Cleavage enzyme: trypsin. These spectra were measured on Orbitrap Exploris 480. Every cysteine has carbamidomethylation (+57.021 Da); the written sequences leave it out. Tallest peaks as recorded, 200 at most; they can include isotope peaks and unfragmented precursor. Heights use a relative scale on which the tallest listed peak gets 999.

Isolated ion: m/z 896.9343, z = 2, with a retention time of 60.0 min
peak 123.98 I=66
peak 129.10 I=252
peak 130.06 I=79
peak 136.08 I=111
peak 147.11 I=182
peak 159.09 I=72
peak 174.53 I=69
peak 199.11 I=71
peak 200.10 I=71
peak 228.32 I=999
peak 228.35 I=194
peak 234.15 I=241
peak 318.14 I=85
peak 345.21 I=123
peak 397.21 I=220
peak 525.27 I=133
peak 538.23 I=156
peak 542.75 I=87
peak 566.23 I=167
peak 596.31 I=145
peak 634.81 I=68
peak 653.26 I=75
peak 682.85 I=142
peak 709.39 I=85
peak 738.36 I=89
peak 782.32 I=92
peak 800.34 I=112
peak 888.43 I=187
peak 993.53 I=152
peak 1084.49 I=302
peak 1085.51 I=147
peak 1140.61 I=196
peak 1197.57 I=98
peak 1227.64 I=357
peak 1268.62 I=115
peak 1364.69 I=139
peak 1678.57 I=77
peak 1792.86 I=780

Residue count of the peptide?
The peptide is 17 residues long.

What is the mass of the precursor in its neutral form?
The expression (m/z − 1.00728) × 2 evaluates to 1791.854 Da.

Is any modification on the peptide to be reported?
No.

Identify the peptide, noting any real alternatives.
ANDQHSFGAGVIAQYSK
Match probability: 99%

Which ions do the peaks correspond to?
129.10 y1-H2O, 136.08 Y immonium, 147.11 y1, 200.10 int. AQ, 234.15 y2, 397.21 y3, 525.27 y4, 542.75 b11++, 566.23 b5, 596.31 y5, 634.81 b13++, 653.26 b6, 682.85 y13++, 709.39 y6, 738.36 y14-NH3++, 782.32 b7-H2O, 800.34 b7, 888.43 p-NH3++, 993.53 y10, 1084.49 b11, 1140.61 y11, 1197.57 b12, 1227.64 y12, 1268.62 b13, 1364.69 y13, 1792.86 p

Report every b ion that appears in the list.
b5, b6, b7, b11, b12 and b13.

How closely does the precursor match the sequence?
Theory gives m/z 896.9343; the error is then 0.0 ppm.

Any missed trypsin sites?
None present.

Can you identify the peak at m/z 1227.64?
m/z 1227.64: y12, the last 12 residues (SFGAGVIAQYSK), charge 1+.